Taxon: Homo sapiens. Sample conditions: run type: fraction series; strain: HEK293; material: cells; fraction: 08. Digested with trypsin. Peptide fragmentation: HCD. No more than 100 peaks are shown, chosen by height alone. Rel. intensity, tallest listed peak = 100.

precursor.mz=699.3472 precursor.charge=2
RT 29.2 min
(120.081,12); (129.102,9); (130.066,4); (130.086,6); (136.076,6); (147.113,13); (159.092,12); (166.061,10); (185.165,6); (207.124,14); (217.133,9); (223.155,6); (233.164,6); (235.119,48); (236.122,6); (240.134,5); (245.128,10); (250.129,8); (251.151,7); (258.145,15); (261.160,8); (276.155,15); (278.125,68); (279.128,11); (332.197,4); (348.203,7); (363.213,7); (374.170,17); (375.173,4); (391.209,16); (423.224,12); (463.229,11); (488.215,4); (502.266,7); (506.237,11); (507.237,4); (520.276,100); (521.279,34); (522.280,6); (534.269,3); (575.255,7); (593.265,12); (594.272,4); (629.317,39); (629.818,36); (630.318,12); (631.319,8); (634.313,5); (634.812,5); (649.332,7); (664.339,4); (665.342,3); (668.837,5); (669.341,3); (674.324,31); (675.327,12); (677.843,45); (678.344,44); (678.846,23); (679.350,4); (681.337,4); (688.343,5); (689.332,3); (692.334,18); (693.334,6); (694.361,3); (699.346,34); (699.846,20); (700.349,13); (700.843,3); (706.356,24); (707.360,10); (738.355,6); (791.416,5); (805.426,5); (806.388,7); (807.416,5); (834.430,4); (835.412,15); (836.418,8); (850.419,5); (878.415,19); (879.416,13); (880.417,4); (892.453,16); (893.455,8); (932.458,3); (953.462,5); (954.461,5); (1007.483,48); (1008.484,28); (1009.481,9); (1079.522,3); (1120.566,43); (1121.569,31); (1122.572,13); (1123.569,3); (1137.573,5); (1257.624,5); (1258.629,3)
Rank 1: (carb)-PHIDSVWPFEK [99%]
Mods: carbamylation on the N-terminus; Theoretical neutral mass: 1396.6776 Da; Error: +1.6 ppm; Matched intensity: 72%; Backbone bonds with an ion: 10 of 10; Source protein: Synaptic vesicle membrane protein VAT-1 homolog (VAT1, Q99536); Residues: 356-366; Protein's organism: Homo sapiens; Measured neutral mass: 1396.680 Da
What each peak is: 147.11 y1; 276.16 y2; 423.22 y3; 520.28 y4; 706.36 y5; 805.43 y6; 892.45 y7; 1007.48 y8; 1120.57 y9; 1257.62 y10; 629.32 y10 2+; 278.13 b2; 391.21 b3; 506.24 b4; 593.27 b5; 692.33 b6; 878.42 b7; 129.10 y1-H2O; 130.09 y1-NH3; 258.15 y2-H2O; 502.27 y4-H2O; 688.34 y5-H2O; 689.33 y5-NH3; 575.26 b5-H2O; 674.32 b6-H2O; 250.13 a2; 363.21 a3; 664.34 a6; 850.42 a7; 699.35 precursor 2+; 217.13 int PF-CO; 223.16 int HI-CO; 245.13 int PF; 251.15 int HI; 374.17 int PFE; 488.22 int DSVW; 120.08 immonium F; 159.09 immonium W; 279.13 b2 isotope; 375.17 int PFE isotope; 507.24 b4 isotope; 521.28 y4 isotope; 522.28 y4 2nd isotope; 594.27 b5 isotope; 629.82 y10 2+ isotope; 630.32 y10 2+ 2nd isotope; 665.34 a6 isotope; 675.33 b6-H2O isotope; 693.33 b6 isotope; 699.85 precursor 2+ isotope; 700.35 precursor 2+ 2nd isotope; 707.36 y5 isotope; 879.42 b7 isotope; 880.42 b7 2nd isotope; 893.46 y7 isotope; 1008.48 y8 isotope; 1009.48 y8 2nd isotope; 1121.57 y9 isotope; 1122.57 y9 2nd isotope; 1123.57 y9 3rd isotope; 1258.63 y10 isotope